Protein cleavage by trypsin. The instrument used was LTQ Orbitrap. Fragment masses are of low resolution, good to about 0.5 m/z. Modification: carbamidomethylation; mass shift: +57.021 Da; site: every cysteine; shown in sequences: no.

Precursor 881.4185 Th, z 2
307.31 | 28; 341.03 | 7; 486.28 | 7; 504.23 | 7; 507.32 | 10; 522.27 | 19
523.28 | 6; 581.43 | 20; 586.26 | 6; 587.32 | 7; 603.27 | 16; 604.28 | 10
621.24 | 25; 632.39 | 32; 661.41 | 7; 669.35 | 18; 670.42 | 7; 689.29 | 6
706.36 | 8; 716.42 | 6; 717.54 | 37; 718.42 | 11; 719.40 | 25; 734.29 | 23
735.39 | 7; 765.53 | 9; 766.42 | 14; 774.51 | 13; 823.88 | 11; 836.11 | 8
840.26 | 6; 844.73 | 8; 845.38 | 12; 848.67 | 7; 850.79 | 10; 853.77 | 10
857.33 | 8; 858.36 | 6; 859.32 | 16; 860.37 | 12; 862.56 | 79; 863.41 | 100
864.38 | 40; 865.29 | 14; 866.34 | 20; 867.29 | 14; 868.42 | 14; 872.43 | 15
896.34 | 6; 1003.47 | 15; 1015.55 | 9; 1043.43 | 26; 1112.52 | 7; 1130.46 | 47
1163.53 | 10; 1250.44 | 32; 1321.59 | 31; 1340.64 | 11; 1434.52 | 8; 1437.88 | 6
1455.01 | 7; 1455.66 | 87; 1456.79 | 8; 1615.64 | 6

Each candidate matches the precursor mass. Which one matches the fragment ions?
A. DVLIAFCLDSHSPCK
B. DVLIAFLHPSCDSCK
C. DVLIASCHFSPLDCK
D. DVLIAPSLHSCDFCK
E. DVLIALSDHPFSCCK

Answer C: DVLIASCHFSPLDCK. Per candidate, the matched b and y ions number 10 for A, 13 for B, 21 for C, 10 for D and 10 for E.

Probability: 99%
Annotation: 307.31 = y2 | 632.39 = y5 | 719.40 = y6 | 866.34 = y7 | 1003.47 = y8 | 1163.53 = y9 | 1250.44 = y10 | 1321.59 = y11 | 661.41 = y11^2 | 1434.52 = y12 | 717.54 = y12^2 | 774.51 = y13^2 | 823.88 = y14^2 | 896.34 = b8 | 1043.43 = b9 | 522.27 = b9^2 | 1130.46 = b10 | 1340.64 = b12 | 1455.66 = b13 | 1615.64 = b14 | 765.53 = y13-18^2 | 581.43 = b6-18 | 1112.52 = b10-18 | 872.43 = precursor-18^2 | 867.29 = y7+i | 1456.79 = b13+i